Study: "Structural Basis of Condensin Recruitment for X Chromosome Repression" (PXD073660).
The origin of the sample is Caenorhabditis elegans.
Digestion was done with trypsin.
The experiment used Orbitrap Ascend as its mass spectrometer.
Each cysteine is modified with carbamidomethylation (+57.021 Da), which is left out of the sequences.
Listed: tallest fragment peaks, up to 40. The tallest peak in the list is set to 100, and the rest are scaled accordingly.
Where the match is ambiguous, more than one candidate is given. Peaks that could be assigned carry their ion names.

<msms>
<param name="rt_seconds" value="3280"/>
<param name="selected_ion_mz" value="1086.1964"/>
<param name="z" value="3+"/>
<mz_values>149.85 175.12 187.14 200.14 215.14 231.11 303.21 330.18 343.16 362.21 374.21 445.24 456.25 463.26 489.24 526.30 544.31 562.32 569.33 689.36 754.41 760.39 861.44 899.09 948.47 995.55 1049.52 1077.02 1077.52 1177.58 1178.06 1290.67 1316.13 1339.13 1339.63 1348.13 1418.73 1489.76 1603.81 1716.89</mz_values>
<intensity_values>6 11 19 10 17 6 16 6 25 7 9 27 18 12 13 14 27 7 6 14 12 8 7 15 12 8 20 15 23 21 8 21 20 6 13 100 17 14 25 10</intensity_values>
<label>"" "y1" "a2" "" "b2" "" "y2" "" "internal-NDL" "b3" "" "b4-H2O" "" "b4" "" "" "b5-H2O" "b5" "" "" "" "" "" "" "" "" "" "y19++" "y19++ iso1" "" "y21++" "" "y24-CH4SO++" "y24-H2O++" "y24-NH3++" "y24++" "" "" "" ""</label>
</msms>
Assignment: TIFTVPQDTTPGATSNDLHHLVSVM(+15.99)CDKR (probable)
Modifications: oxidation on M25 | Elemental formula: C138H222N40O47S2 | Monoisotopic mass: 3255.5652 Da | Precursor mass error: +0.7 ppm | Matched intensity: 55% | Cleavages seen: 8 of 28 | Source protein: Condensin complex subunit 1 (dpy-28, Q9U2M1) | Protein positions: 1085-1113 | Protein's organism: Caenorhabditis elegans | Neutral mass: 3255.567 Da